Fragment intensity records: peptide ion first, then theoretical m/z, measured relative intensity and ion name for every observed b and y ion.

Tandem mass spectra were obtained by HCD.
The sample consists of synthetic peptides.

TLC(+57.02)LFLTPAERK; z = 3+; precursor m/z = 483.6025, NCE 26
BEGIN PEAKS
215.139, 25 (b2)
300.677, 41 (y5++)
303.214, 3 (y2)
351.201, 10 (y6++)
375.170, 6 (b3)
407.743, 2 (y7++)
432.257, 3 (y3)
481.277, 14 (y8++)
488.254, 5 (b4)
503.294, 8 (y4)
537.819, 16 (y9++)
600.346, 100 (y5)
617.834, 100 (y10++)
635.322, 17 (b5)
674.376, 10 (y11++)
701.394, 32 (y6)
748.406, 6 (b6)
814.478, 21 (y7)
961.547, 24 (y8)
END PEAKS

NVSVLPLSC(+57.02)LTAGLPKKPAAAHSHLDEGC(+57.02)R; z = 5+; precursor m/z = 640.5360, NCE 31
BEGIN PEAKS
175.119, 10 (y1)
214.119, 64 (b2)
301.151, 10 (b3)
392.171, 10 (y3)
400.219, 13 (b4)
443.695, 8 (y7++)
474.218, 5 (y13+++)
487.211, 14 (y8++)
513.303, 21 (b5)
521.214, 31 (y4)
555.741, 10 (y9++)
591.259, 10 (y10++)
591.965, 28 (y16+++)
610.356, 8 (b6)
626.778, 5 (y11++)
629.660, 3 (y17+++)
636.241, 17 (y5)
648.667, 13 (y18+++)
662.297, 3 (y12++)
672.346, 100 (y19+++)
706.029, 43 (y20+++)
710.823, 80 (y13++)
743.723, 26 (y21+++)
749.325, 20 (y6)
774.870, 22 (y14++)
797.067, 23 (y22+++)
817.449, 3 (b24+++)
826.078, 70 (y23+++)
838.918, 7 (y15++)
863.772, 24 (y24+++)
886.384, 17 (y7)
887.444, 72 (y16++)
896.123, 64 (y25+++)
933.818, 6 (y26+++)
936.501, 3 (b27+++)
943.986, 5 (y17++)
970.503, 6 (b9)
972.497, 22 (y18++)
1008.016, 18 (y19++)
1058.539, 23 (y20++)
1110.474, 6 (y9)
1115.082, 9 (y21++)
1181.512, 3 (y10)
1238.613, 6 (y23++)
1420.639, 16 (y13)
END PEAKS

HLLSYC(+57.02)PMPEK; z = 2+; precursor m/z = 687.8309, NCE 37
BEGIN PEAKS
147.113, 22 (y1)
251.150, 83 (b2)
276.155, 15 (y2)
364.234, 9 (b3)
373.208, 100 (y3)
387.684, 3 (b6++)
451.266, 7 (b4)
504.249, 5 (y4)
601.301, 32 (y5)
614.330, 10 (b5)
761.332, 8 (y6)
774.360, 21 (b6)
871.413, 3 (b7)
924.395, 6 (y7)
1002.454, 3 (b8)
1011.427, 12 (y8)
1124.511, 21 (y9)
1237.596, 6 (y10)
END PEAKS

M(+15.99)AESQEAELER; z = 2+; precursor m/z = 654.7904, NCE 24
BEGIN PEAKS
175.119, 14 (y1)
219.080, 80 (b2)
304.162, 16 (y2)
348.122, 66 (b3)
417.246, 26 (y3)
435.154, 13 (b4)
437.717, 1 (y7++)
481.233, 2 (y8++)
545.754, 3 (y9++)
546.288, 25 (y4)
563.213, 11 (b5)
617.325, 45 (y5)
692.256, 13 (b6)
746.368, 48 (y6)
763.293, 7 (b7)
874.427, 30 (y7)
892.335, 7 (b8)
961.458, 100 (y8)
1005.419, 3 (b9)
1090.501, 63 (y9)
1134.462, 3 (b10)
1161.538, 13 (y10)
END PEAKS

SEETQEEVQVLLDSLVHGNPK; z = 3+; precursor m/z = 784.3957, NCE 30
BEGIN PEAKS
147.113, 4 (y1)
217.082, 100 (b2)
244.166, 25 (y2)
276.648, 2 (y5++)
346.124, 34 (b3)
358.208, 4 (y3)
415.230, 24 (y4)
426.240, 4 (y8++)
447.172, 15 (b4)
483.754, 3 (y9++)
540.296, 8 (y10++)
552.289, 38 (y5)
575.231, 8 (b5)
596.838, 12 (y11++)
646.372, 12 (y12++)
651.357, 19 (y6)
704.273, 3 (b6)
710.401, 11 (y13++)
759.936, 17 (y14++)
764.441, 12 (y7)
824.457, 19 (y15++)
851.473, 32 (y8)
888.978, 25 (y16++)
953.007, 14 (y17++)
966.500, 56 (y9)
1003.531, 19 (y18++)
1068.053, 7 (y19++)
1079.584, 51 (y10)
1192.668, 64 (y11)
1291.737, 22 (y12)
1419.795, 16 (y13)
1518.864, 3 (y14)
END PEAKS

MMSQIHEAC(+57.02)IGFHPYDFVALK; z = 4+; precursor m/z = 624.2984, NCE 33
BEGIN PEAKS
147.113, 49 (y1)
260.197, 28 (y2)
263.088, 17 (b2)
331.234, 26 (y3)
350.120, 2 (b3)
430.302, 4 (y4)
476.761, 21 (y8++)
545.290, 10 (y9++)
577.371, 15 (y5)
635.310, 23 (y16+++)
647.335, 6 (y11++)
673.005, 5 (y17+++)
703.877, 5 (y12++)
744.702, 35 (y19+++)
783.892, 6 (y13++)
788.382, 28 (y20+++)
819.411, 20 (y14++)
855.461, 13 (y7)
883.932, 18 (y15++)
901.894, 19 (b15++)
952.514, 100 (y8)
1009.004, 8 (y17++)
1032.942, 3 (b17++)
1089.573, 8 (y9)
1116.549, 4 (y19++)
1236.641, 2 (y10)
1293.663, 6 (y11)
END PEAKS

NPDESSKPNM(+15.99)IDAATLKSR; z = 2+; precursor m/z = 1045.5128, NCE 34
BEGIN PEAKS
175.119, 17 (y1)
212.103, 46 (b2)
262.151, 17 (y2)
327.130, 17 (b3)
390.246, 17 (y3)
456.173, 57 (b4)
503.330, 14 (y4)
543.205, 31 (b5)
604.378, 17 (y5)
630.237, 14 (b6)
666.851, 17 (y12++)
675.415, 14 (y6)
730.898, 20 (y13++)
746.452, 100 (y7)
758.332, 29 (b7)
774.414, 9 (y14++)
817.930, 11 (y15++)
855.384, 3 (b8)
861.479, 37 (y8)
882.451, 17 (y16++)
939.965, 11 (y17++)
974.563, 20 (y9)
988.491, 23 (y18++)
1121.598, 6 (y10)
1235.641, 3 (y11)
1332.694, 100 (y12)
1344.574, 3 (b12)
1460.789, 9 (y13)
1547.821, 3 (y14)
1634.853, 3 (y15)
END PEAKS

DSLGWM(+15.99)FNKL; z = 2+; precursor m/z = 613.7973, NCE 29
BEGIN PEAKS
132.102, 7 (y1)
203.066, 33 (b2)
260.197, 26 (y2)
316.150, 9 (b3)
373.172, 21 (b4)
374.240, 15 (y3)
427.715, 8 (y6++)
456.226, 5 (y7++)
512.768, 32 (y8++)
521.308, 21 (y4)
548.250, 1 (b9++)
559.251, 7 (b5)
668.344, 32 (y5)
706.286, 8 (b6)
853.355, 4 (b7)
854.423, 26 (y6)
911.444, 100 (y7)
967.398, 3 (b8)
1024.528, 13 (y8)
END PEAKS

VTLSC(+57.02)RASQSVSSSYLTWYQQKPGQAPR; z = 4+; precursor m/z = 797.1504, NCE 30
BEGIN PEAKS
175.119, 12 (y1)
201.123, 38 (b2)
272.172, 12 (y2)
343.209, 12 (y3)
545.769, 9 (b10++)
586.812, 16 (y10++)
608.313, 3 (y15+++)
625.342, 100 (y6)
679.852, 16 (y11++)
730.376, 47 (y12++)
753.437, 22 (y7)
786.918, 28 (y13++)
788.408, 25 (b7)
868.449, 25 (y14++)
875.440, 12 (b8)
881.495, 22 (y8)
911.965, 22 (y15++)
955.481, 34 (y16++)
958.131, 19 (y25+++)
995.826, 31 (y26+++)
998.997, 62 (y17++)
1003.499, 9 (b9)
1009.554, 19 (y9)
1029.509, 16 (y27+++)
1090.531, 22 (b10)
1172.617, 19 (y10)
1358.696, 6 (y11)
END PEAKS

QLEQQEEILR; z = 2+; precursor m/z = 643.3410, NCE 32
BEGIN PEAKS
175.119, 34 (y1)
242.150, 19 (b2)
288.203, 34 (y2)
371.193, 14 (b3)
401.287, 30 (y3)
458.248, 1 (y7++)
499.251, 4 (b4)
530.330, 36 (y4)
659.372, 63 (y5)
787.431, 64 (y6)
915.489, 53 (y7)
1044.532, 100 (y8)
1157.616, 12 (y9)
END PEAKS

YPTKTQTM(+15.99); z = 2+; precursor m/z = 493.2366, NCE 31
BEGIN PEAKS
166.053, 17 (y1)
261.123, 8 (b2)
267.101, 10 (y2)
362.171, 2 (b3)
363.179, 1 (y6++)
411.705, 100 (y7++)
490.266, 2 (b4)
496.207, 4 (y4)
624.302, 9 (y5)
719.372, 2 (b6)
725.350, 38 (y6)
820.420, 3 (b7)
822.403, 26 (y7)
END PEAKS